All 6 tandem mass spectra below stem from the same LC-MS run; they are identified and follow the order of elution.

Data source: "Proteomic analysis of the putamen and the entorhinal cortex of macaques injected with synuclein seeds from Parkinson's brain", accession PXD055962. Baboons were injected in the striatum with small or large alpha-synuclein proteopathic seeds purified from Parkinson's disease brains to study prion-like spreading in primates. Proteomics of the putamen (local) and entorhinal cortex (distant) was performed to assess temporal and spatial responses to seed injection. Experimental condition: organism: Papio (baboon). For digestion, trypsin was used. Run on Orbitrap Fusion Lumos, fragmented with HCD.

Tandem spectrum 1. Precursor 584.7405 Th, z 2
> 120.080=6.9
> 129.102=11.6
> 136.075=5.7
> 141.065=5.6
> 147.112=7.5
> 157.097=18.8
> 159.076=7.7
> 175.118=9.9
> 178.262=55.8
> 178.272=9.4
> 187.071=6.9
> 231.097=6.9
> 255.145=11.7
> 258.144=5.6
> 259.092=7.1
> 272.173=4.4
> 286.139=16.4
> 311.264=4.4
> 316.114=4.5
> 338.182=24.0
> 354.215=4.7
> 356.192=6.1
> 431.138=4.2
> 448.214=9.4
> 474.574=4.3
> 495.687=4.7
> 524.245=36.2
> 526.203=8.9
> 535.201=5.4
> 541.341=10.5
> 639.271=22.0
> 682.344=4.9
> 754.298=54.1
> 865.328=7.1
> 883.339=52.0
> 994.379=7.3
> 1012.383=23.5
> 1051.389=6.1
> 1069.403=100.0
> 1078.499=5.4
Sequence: VGEEDDGEYR, very strong
Modifications: none | Chemical formula: C47H69N13O22 | Explained intensity: 73% | Cleavages seen: 8 of 9 | Measured neutral mass: 1167.466 Da
Matched peaks: 129.102 [a(2)]; 136.075 [Y immonium]; 157.097 [b(2)]; 159.076 [internal GE-CO]; 175.118 [y(1)]; 187.071 [internal GE]; 231.097 [internal EE-CO]; 258.144 [a(3)]; 259.092 [internal EE]; 286.139 [b(3)]; 316.114 [internal GEE]; 338.182 [y(2)]; 431.138 [internal GEED]; 524.245 [y(4)]; 526.203 [y(9)-H2O²⁺]; 535.201 [y(9)²⁺]; 639.271 [y(5)]; 754.298 [y(6)]; 865.328 [y(7)-H2O]; 883.339 [y(7)]; 1012.383 [y(8)]; 1051.389 [y(9)-H2O]; 1069.403 [y(9)]

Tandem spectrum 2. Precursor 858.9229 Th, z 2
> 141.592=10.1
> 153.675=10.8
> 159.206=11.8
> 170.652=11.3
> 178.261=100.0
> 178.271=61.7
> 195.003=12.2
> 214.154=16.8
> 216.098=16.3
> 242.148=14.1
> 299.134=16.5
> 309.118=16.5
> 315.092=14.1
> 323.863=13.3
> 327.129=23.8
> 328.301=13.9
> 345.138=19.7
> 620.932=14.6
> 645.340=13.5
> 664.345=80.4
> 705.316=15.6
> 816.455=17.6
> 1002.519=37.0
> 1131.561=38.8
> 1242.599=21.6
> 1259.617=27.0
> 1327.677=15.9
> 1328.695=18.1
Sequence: ESQLQEADSQVDLVR, strong
Modifications: none | Chemical formula: C70H117N21O29 | Explained intensity: 27% | Cleavages seen: 5 of 14 | Measured neutral mass: 1715.831 Da
Matched peaks: 327.129 [b(3)-H2O]; 345.138 [b(3)]; 816.455 [y(7)]; 1002.519 [y(9)]; 1131.561 [y(10)]; 1242.599 [y(11)-NH3]; 1259.617 [y(11)]

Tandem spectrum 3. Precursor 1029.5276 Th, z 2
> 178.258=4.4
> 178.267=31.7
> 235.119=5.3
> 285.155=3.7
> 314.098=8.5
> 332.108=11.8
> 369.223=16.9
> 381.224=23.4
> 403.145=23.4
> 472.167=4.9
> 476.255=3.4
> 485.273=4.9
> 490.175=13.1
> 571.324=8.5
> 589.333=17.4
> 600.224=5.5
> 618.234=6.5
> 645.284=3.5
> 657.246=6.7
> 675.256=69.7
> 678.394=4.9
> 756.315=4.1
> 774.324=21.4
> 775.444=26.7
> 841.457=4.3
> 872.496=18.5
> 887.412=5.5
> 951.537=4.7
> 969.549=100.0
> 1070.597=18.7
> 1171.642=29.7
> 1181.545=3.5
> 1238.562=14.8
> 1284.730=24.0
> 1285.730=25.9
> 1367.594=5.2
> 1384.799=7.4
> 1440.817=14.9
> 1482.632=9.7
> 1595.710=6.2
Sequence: [Acetyl]-SSDASQGVITTPPPPSIPHK, very strong
Modifications: acetylation on the N-terminus | Chemical formula: C90H144N24O31 | Explained intensity: 80% | Cleavages seen: 13 of 19 | Measured neutral mass: 2057.041 Da
Matched peaks: 235.119 [internal PH]; 285.155 [internal QGV]; 314.098 [b(3)-H2O]; 332.108 [b(3)]; 381.224 [y(3)]; 403.145 [b(4)]; 472.167 [b(5)-H2O]; 490.175 [b(5)]; 589.333 [internal PPPPSI]; 600.224 [b(6)-H2O]; 618.234 [b(6)]; 657.246 [b(7)-H2O]; 675.256 [b(7)]; 678.394 [y(6)]; 756.315 [b(8)-H2O]; 774.324 [b(8)]; 775.444 [y(7)]; 872.496 [y(8)]; 887.412 [b(9)]; 951.537 [y(9)-H2O]; 969.549 [y(9)]; 1070.597 [y(10)]; 1171.642 [y(11)]; 1284.730 [y(12)]; 1285.730 [y(12) M+1]; 1440.817 [y(14)]
Likely co-fragmented peptide: ESTFLDEGPDDEQEVPPR, 2+, precursor 1030.46. Ions: 369.223 [y(3)]; 1181.545 [y(10)]; 1238.562 [y(11)]; 1482.632 [y(13)]; 1595.710 [y(14)]

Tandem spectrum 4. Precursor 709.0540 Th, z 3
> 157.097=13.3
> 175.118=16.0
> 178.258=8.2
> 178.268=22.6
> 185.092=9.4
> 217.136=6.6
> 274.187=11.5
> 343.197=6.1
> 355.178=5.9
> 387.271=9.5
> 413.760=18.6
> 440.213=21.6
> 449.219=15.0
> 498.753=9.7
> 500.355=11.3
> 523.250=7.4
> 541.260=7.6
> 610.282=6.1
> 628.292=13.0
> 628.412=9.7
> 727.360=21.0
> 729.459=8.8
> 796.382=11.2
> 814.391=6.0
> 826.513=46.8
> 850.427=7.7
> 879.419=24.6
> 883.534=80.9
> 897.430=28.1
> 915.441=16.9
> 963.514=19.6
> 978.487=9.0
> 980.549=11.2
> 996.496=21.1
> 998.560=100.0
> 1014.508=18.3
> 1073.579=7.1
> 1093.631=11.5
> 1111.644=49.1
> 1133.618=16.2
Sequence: SPPTSASVSTVIDGPTQILVR, very strong
Modifications: none | Chemical formula: C92H157N25O32 | Explained intensity: 76% | Cleavages seen: 16 of 20 | Measured neutral mass: 2124.140 Da
Matched peaks: 157.097 [a(2)]; 175.118 [y(1)]; 185.092 [b(2)]; 274.187 [y(2)]; 387.271 [y(3)]; 413.760 [y(7)²⁺]; 500.355 [y(4)]; 523.250 [b(6)-H2O]; 541.260 [b(6)]; 610.282 [b(7)-H2O]; 628.292 [b(7)]; 628.412 [y(5)]; 727.360 [b(8)]; 729.459 [y(6)]; 796.382 [b(9)-H2O]; 814.391 [b(9)]; 826.513 [y(7)]; 883.534 [y(8)]; 897.430 [b(10)-H2O]; 915.441 [b(10)]; 980.549 [y(9)-H2O]; 996.496 [b(11)-H2O]; 998.560 [y(9)]; 1014.508 [b(11)]; 1093.631 [y(10)-H2O]; 1111.644 [y(10)]
Likely co-fragmented peptide: TALGIIQEEGFLK, 2+, precursor 709.90. Ions: 343.197 [b(4)]; 850.427 [y(7)]; 963.514 [y(8)]; 1133.618 [y(10)]

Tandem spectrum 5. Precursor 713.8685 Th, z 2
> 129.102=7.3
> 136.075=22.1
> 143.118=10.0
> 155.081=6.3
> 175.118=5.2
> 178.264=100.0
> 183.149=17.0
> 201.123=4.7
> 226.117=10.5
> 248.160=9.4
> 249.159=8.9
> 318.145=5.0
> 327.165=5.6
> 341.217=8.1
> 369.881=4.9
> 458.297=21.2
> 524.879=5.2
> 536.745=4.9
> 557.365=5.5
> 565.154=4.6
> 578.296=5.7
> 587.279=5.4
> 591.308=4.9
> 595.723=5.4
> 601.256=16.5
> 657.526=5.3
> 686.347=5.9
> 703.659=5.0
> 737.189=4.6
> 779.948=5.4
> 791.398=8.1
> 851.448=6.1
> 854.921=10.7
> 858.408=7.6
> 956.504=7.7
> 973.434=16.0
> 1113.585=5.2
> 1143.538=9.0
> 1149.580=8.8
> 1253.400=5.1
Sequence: GLLGIDGFTNYTR, strong
Modifications: none | Chemical formula: C64H99N17O20 | Explained intensity: 19% | Cleavages seen: 5 of 12 | Measured neutral mass: 1425.722 Da
Matched peaks: 136.075 [Y immonium]; 143.118 [a(2)]; 175.118 [y(1)]; 341.217 [b(4)]; 858.408 [y(7)]; 973.434 [y(8)]; 1143.538 [y(10)]
Likely co-fragmented peptide: SRDVEVLEGKPIYVDC[Carbamidomethyl]FGNLVPLTK, 4+, precursor 712.88. Ions: 248.160 [y(2)]; 458.297 [y(4)]; 557.365 [y(5)]; 587.279 [b(5)]; 686.347 [b(6)]; 1113.585 [b(10)]

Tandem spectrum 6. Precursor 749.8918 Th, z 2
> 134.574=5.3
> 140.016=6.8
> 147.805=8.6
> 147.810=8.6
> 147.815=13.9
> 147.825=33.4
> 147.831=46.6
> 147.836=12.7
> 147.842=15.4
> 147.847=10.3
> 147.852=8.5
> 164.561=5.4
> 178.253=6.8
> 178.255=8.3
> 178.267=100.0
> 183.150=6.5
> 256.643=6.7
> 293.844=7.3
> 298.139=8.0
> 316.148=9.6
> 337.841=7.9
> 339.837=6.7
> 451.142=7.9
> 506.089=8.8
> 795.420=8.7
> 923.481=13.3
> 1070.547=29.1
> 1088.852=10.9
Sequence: EVSIFGAASELFTK, strong
Modifications: none | Chemical formula: C69H107N15O22 | Explained intensity: 16% | Cleavages seen: 4 of 13 | Measured neutral mass: 1497.769 Da
Matched peaks: 298.139 [b(3)-H2O]; 316.148 [b(3)]; 795.420 [y(7)]; 923.481 [y(9)]; 1070.547 [y(10)]